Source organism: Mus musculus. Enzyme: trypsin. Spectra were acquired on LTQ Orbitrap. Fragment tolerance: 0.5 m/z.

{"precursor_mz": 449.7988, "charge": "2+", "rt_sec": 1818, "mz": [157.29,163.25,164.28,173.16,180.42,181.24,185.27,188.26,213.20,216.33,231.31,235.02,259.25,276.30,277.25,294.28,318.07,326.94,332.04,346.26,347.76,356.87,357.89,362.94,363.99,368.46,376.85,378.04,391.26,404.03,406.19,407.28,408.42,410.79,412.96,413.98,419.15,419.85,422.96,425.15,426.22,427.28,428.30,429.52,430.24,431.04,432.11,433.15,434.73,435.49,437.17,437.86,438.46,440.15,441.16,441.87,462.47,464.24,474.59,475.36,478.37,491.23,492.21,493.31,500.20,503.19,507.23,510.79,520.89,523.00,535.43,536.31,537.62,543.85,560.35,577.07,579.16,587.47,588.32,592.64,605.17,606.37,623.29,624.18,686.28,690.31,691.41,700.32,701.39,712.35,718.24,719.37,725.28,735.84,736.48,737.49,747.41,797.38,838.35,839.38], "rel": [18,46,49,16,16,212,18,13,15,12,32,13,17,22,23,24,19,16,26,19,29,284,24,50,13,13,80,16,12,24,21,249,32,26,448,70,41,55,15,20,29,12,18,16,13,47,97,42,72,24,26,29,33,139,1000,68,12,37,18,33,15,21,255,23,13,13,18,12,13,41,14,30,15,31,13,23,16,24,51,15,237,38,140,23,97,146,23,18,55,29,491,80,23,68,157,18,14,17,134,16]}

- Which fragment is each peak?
  y1 +R(+6.02)	181.24
y2 +L	294.28
y3 +L	407.28
y4 +E	536.31
y5 +S	623.29
y6 +L	736.48
b4	492.21
b5 +L	605.17
b6 +L	718.24
b5-NH3	588.32
b6-NH3	701.39
a6	690.31
y3 iso1	408.42
b4 iso1	493.31
y5 iso1	624.18
b6 iso1	719.37
y6 iso1	737.49

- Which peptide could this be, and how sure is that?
  R(+6.02)LSELLR(+6.02)
Certainty: very high
Other candidates: none close